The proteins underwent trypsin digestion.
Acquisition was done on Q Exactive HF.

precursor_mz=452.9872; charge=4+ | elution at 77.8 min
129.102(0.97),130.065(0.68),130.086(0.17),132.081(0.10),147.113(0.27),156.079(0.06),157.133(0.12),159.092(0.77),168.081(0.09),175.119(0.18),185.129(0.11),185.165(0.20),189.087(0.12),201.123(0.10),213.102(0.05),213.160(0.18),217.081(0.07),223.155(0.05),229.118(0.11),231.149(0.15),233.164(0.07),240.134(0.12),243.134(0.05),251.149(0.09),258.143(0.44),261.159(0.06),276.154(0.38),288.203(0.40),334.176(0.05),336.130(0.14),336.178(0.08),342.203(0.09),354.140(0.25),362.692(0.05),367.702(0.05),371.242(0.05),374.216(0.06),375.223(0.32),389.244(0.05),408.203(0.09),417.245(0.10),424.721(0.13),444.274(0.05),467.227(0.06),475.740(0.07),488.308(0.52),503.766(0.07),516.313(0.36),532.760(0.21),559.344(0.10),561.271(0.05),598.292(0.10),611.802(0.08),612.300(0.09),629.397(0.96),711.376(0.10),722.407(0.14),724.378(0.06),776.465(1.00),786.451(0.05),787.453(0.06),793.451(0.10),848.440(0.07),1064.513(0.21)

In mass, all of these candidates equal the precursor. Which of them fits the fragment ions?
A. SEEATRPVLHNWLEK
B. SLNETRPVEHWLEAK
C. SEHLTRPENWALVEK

The answer is C. Totals of matched b and y ions: 4 for A, 2 for B and 13 for C.

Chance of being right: 99%
Ion assignments:
147.11,y1
276.15,y2
375.22,y3
488.31,y4
559.34,y5
217.08,b2
354.14,b3
467.23,b4
724.38,b6
362.69,b6²⁺
475.74,b8²⁺
1064.51,b9
532.76,b9²⁺
129.10,y1-H2O
130.09,y1-NH3
258.14,y2-H2O
336.13,b3-H2O
189.09,a2
342.20,internal LVE
371.24,internal LTR
159.09,imm W
Likely co-fragmented peptide: KFLVELR (2+), giving y1 175.12, y2 288.20, y3 417.25, y4 516.31, y5 629.40, y6 776.47